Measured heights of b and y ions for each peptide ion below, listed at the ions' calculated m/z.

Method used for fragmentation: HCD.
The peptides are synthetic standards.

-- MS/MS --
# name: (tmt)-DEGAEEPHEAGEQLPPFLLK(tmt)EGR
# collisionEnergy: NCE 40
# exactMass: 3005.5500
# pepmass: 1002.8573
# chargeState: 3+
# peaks
175.119 <20> "y(1)"
232.140 <14> "y(2)"
345.197 <30> "b(1)"
361.183 <4> "y(3)"
474.240 <12> "b(2)"
531.261 <17> "b(3)"
547.751 <34> "b(8)++"
594.869 <8> "y(8)++"
602.298 <33> "b(4)"
612.273 <32> "b(9)++"
643.395 <10> "y(9)++"
647.791 <16> "b(10)++"
676.302 <10> "b(11)++"
718.441 <4> "y(4)"
731.341 <59> "b(5)"
740.823 <8> "b(12)++"
804.852 <3> "b(13)++"
831.525 <6> "y(5)"
860.383 <100> "b(6)"
861.394 <45> "b(14)++"
957.436 <13> "b(7)"
958.447 <8> "b(16)++"
1094.495 <7> "b(8)"
1188.730 <11> "y(8)"
1285.783 <36> "y(9)"
1398.867 <7> "y(10)"

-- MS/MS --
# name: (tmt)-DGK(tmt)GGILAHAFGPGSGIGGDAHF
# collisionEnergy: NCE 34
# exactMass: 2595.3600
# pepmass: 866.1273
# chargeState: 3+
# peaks
166.086 <2> "y(1)"
303.145 <54> "y(2)"
345.197 <19> "b(1)"
374.182 <21> "y(3)"
380.242 <1> "b(3)++"
437.263 <9> "b(5)++"
489.209 <3> "y(4)"
493.805 <42> "b(6)++"
546.231 <6> "y(5)"
550.347 <67> "b(7)++"
585.866 <97> "b(8)++"
603.252 <19> "y(6)"
654.395 <100> "b(9)++"
689.914 <61> "b(10)++"
713.829 <2> "y(15)++"
716.336 <2> "y(7)"
759.477 <5> "b(3)"
763.448 <25> "b(11)++"
773.358 <6> "y(8)"
791.959 <22> "b(12)++"
816.498 <2> "b(4)"
868.996 <3> "b(14)++"
873.519 <7> "b(5)"
912.512 <3> "b(15)++"
917.411 <5> "y(10)"
941.023 <8> "b(16)++"
986.604 <14> "b(6)"
997.565 <6> "b(17)++"
1014.464 <11> "y(11)"
1026.076 <2> "b(18)++"
1071.485 <13> "y(12)"
1099.688 <19> "b(7)"
1112.100 <21> "b(20)++"
1147.618 <7> "b(21)++"
1170.725 <25> "b(8)"
1218.554 <10> "y(13)"
1289.591 <6> "y(14)"
1307.784 <6> "b(9)"
1378.821 <3> "b(10)"
1525.889 <2> "b(11)"

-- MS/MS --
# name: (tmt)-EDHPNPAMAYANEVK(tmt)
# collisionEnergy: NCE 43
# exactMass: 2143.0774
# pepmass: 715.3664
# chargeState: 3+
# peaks
306.153 <14> "b(3)++"
354.679 <4> "b(4)++"
359.213 <11> "b(1)"
376.276 <37> "y(1)"
411.701 <100> "b(5)++"
460.227 <32> "b(6)++"
474.240 <89> "b(2)"
475.344 <20> "y(2)"
495.746 <24> "b(7)++"
561.266 <3> "b(8)++"
596.785 <1> "b(9)++"
604.387 <7> "y(3)"
611.299 <71> "b(3)"
708.351 <1> "b(4)"
718.430 <7> "y(4)"
789.467 <7> "y(5)"
822.394 <8> "b(5)"
952.530 <3> "y(6)"
1023.567 <1> "y(7)"

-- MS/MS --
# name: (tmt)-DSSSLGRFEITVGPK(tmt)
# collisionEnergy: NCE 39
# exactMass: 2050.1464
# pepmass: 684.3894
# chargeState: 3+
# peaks
237.168 <12> "y(2)++"
265.679 <3> "y(3)++"
345.197 <43> "b(1)"
376.276 <37> "y(1)"
432.229 <10> "b(2)"
466.754 <32> "b(7)++"
473.328 <51> "y(2)"
519.261 <11> "b(3)"
530.350 <100> "y(3)"
540.288 <4> "b(8)++"
604.809 <33> "b(9)++"
606.293 <21> "b(4)"
629.418 <29> "y(4)"
661.351 <8> "b(10)++"
666.896 <4> "y(10)++"
711.875 <15> "b(11)++"
719.377 <16> "b(5)"
723.438 <3> "y(11)++"
730.466 <26> "y(5)"
761.409 <6> "b(12)++"
766.954 <4> "y(12)++"
776.399 <9> "b(6)"
789.920 <10> "b(13)++"
810.470 <5> "y(13)++"
838.446 <2> "b(14)++"
843.550 <11> "y(6)"
853.986 <24> "y(14)++"
932.500 <3> "b(7)"
972.593 <3> "y(7)"
1119.661 <4> "y(8)"
1208.611 <3> "b(9)"
1321.695 <1> "b(10)"
1422.743 <1> "b(11)"

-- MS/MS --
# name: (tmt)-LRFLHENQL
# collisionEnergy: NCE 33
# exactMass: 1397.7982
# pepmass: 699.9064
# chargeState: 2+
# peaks
132.102 <1> "y(1)"
260.160 <7> "y(2)"
343.254 <6> "b(1)"
374.203 <7> "y(3)"
448.787 <37> "b(5)++"
513.308 <64> "b(6)++"
570.330 <91> "b(7)++"
634.359 <100> "b(8)++"
640.305 <16> "y(5)"
646.424 <3> "b(3)"
759.508 <17> "b(4)"
896.567 <17> "b(5)"
1025.609 <11> "b(6)"
1056.558 <5> "y(8)"
1139.652 <9> "b(7)"

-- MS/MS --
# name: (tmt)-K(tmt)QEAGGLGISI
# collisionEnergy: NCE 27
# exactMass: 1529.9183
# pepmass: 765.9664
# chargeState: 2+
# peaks
219.134 <7> "y(2)"
486.798 <2> "b(5)++"
515.308 <4> "b(6)++"
571.850 <21> "b(7)++"
587.428 <2> "b(1)"
600.361 <48> "b(8)++"
656.903 <100> "b(9)++"
687.404 <1> "y(8)"
700.419 <46> "b(10)++"
844.529 <2> "b(3)"
915.566 <2> "b(4)"
972.588 <1> "b(5)"
1029.609 <1> "b(6)"
1142.693 <2> "b(7)"
1199.715 <1> "b(8)"
1312.799 <1> "b(9)"

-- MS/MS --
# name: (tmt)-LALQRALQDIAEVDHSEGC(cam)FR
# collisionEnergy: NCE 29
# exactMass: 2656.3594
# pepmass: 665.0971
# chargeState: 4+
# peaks
175.119 <6> "y(1)"
322.187 <1> "y(2)"
343.254 <4> "b(1)"
406.271 <4> "b(5)++"
414.291 <3> "b(2)"
441.790 <2> "b(6)++"
446.690 <40> "y(7)++"
482.218 <1> "y(3)"
498.332 <3> "b(7)++"
504.204 <13> "y(8)++"
527.375 <4> "b(3)"
539.240 <18> "y(4)"
553.738 <12> "y(9)++"
562.361 <3> "b(8)++"
618.259 <3> "y(10)++"
619.875 <50> "b(9)++"
635.025 <30> "b(15)+++"
653.778 <4> "y(11)++"
664.035 <19> "b(16)+++"
668.282 <26> "y(5)"
676.417 <24> "b(10)++"
707.050 <9> "b(17)+++"
710.320 <10> "y(12)++"
711.935 <30> "b(11)++"
726.057 <3> "b(18)+++"
755.314 <72> "y(6)"
767.833 <2> "y(13)++"
776.456 <69> "b(12)++"
779.400 <5> "b(19)+++"
825.991 <15> "b(13)++"
828.423 <3> "b(20)+++"
831.862 <2> "y(14)++"
883.504 <100> "b(14)++"
888.404 <3> "y(15)++"
892.373 <18> "y(7)"
923.923 <2> "y(16)++"
1007.400 <16> "y(8)"
1106.468 <3> "y(9)"
1235.511 <2> "y(10)"
1306.548 <2> "y(11)"

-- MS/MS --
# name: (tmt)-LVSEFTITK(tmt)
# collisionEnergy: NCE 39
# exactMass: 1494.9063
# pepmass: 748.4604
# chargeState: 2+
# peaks
343.254 <100> "b(1)"
376.276 <41> "y(1)"
442.323 <51> "b(2)"
477.323 <54> "y(2)"
529.355 <19> "b(3)"
590.407 <20> "y(3)"
658.397 <35> "b(4)"
691.455 <23> "y(4)"
805.466 <20> "b(5)"
838.524 <20> "y(5)"
906.513 <23> "b(6)"
967.566 <9> "y(6)"
1019.597 <10> "b(7)"
1054.598 <25> "y(7)"
1120.645 <6> "b(8)"
1153.667 <18> "y(8)"

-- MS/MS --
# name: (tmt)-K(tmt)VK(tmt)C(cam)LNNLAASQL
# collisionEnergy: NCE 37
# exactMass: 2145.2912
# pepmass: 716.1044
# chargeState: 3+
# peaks
132.102 <5> "y(1)"
260.160 <5> "y(2)"
294.218 <3> "b(1)++"
343.752 <3> "b(2)++"
347.193 <3> "y(3)"
522.381 <5> "b(3)++"
587.428 <7> "b(1)"
602.396 <5> "b(4)++"
658.938 <7> "b(5)++"
686.497 <3> "b(2)"
715.960 <25> "b(6)++"
772.981 <100> "b(7)++"
829.523 <40> "b(8)++"
865.042 <40> "b(9)++"
900.560 <13> "b(10)++"
944.076 <4> "b(11)++"

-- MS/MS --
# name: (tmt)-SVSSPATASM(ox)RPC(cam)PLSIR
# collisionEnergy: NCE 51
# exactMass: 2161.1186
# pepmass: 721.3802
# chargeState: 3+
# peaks
175.119 <100> "y(1)"
288.203 <11> "y(2)"
317.202 <78> "b(1)"
375.235 <11> "y(3)"
416.271 <42> "b(2)"
488.319 <3> "y(4)"
499.782 <4> "y(8)++"
503.303 <60> "b(3)"
585.372 <43> "y(5)"
590.335 <84> "b(4)"
687.387 <5> "b(5)"
745.403 <9> "y(6)"
758.425 <19> "b(6)"
842.455 <41> "y(7)"
859.472 <8> "b(7)"
930.509 <4> "b(8)"

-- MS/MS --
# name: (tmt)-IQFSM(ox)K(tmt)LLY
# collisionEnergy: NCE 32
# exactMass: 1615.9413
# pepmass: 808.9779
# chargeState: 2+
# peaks
343.254 <60> "b(1)"
471.313 <40> "b(2)"
605.357 <21> "b(6)++"
618.381 <22> "b(3)"
661.899 <60> "b(7)++"
705.413 <18> "b(4)"
718.441 <100> "b(8)++"
765.507 <18> "y(4)"
852.449 <5> "b(5)"
912.543 <4> "y(5)"
999.575 <12> "y(6)"
1146.643 <15> "y(7)"
1209.707 <4> "b(6)"
1274.702 <31> "y(8)"

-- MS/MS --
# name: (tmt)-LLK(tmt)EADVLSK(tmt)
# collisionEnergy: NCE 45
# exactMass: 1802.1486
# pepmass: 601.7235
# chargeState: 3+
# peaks
343.254 <44> "b(1)"
376.276 <31> "y(1)"
407.302 <7> "b(3)++"
456.338 <23> "b(2)"
463.308 <42> "y(2)"
471.823 <16> "b(4)++"
507.342 <6> "b(5)++"
564.855 <100> "b(6)++"
576.392 <26> "y(3)"
614.389 <11> "b(7)++"
670.931 <3> "b(8)++"
675.460 <26> "y(4)"
714.447 <2> "b(9)++"
730.958 <5> "y(9)++"
790.487 <10> "y(5)"
813.596 <3> "b(3)"
861.524 <10> "y(6)"
942.639 <4> "b(4)"
990.567 <10> "y(7)"
1013.676 <1> "b(5)"
1128.703 <18> "b(6)"
1227.771 <4> "b(7)"

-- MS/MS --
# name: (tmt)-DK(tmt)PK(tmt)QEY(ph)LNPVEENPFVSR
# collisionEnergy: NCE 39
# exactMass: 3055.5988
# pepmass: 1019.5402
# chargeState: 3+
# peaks
175.119 <65> "y(1)"
262.151 <40> "y(2)"
345.197 <100> "b(1)"
351.731 <10> "b(2)++"
361.219 <18> "y(3)"
508.288 <7> "y(4)"
578.886 <36> "b(4)++"
587.299 <9> "y(10)++"
605.341 <93> "y(5)"
642.916 <33> "b(5)++"
707.437 <80> "b(6)++"
719.383 <71> "y(6)"
828.952 <18> "b(7)++"
848.426 <58> "y(7)"
885.494 <15> "b(8)++"
942.515 <61> "b(9)++"
977.469 <41> "y(8)"
1076.537 <10> "y(9)"
1173.590 <89> "y(10)"
1287.633 <23> "y(11)"
1400.717 <10> "y(12)"